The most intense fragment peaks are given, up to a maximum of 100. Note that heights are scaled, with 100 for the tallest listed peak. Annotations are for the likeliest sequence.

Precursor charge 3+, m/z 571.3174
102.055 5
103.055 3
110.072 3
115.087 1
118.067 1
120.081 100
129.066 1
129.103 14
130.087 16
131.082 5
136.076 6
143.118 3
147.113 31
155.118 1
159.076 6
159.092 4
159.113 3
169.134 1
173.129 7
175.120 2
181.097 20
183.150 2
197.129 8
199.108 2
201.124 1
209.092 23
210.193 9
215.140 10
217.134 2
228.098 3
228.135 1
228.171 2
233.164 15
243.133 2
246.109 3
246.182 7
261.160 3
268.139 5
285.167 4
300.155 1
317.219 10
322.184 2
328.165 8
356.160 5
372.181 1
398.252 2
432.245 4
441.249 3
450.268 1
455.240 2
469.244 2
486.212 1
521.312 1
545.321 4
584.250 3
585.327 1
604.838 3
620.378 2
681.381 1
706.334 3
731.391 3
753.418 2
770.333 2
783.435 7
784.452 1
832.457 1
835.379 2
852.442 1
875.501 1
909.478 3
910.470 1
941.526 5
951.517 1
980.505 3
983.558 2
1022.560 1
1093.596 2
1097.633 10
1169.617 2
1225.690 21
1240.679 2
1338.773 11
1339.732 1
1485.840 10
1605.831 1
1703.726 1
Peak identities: y_1 +K at 147.113 | y_2 +V at 246.182 | y_3 +A at 317.219 | y_3(2+) at 159.113 | y_4 +D at 432.245 | y_7 +GEL at 731.391 | y_9 +PL at 941.526 | y_10 +R at 1097.633 | y_11 +Q at 1225.690 | y_12 +L at 1338.773 | y_13 +F at 1485.840 | y_1-H2O at 129.103 | y_1-NH3 at 130.087 | y_2-H2O at 228.171 | y_11-NH3(2+) at 604.838 | b_2-H2O at 209.092 | b_3-H2O at 356.160 | b_4-H2O at 469.244 | a_1 at 102.055 | a_2 at 199.108 | internal-EL-CO at 215.140 | internal-FL-CO at 233.164 | internal-EL at 243.133 | internal-FL at 261.160 | internal-QR at 285.167 | internal-LGE at 300.155 | internal-LQR at 398.252 | internal-FLQR at 545.321 | F immonium at 120.081
Interpretation: EPFLQRPLGELDAVK (0.99)
PTMs: none
Molecular formula: C78H126N20O23
Calculated mass: 1710.9305 Da
Precursor mass error: -0.1 ppm
Share of listed intensity explained: 66%
Bonds covered: 10 of 14
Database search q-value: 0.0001
Source protein: Iron-sulfur cluster carrier protein (salA, P50863)
Organism: Bacillus subtilis
Observed mass: 1710.930 Da
Residues the ladder does not order: E1-P2, P7-L8, G9-L11

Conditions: This sample is of Bacillus subtilis subsp. subtilis str. 168 origin. Sample details: strain: 168. Enzyme used for proteolysis: trypsin. Analysis was carried out on Q Exactive.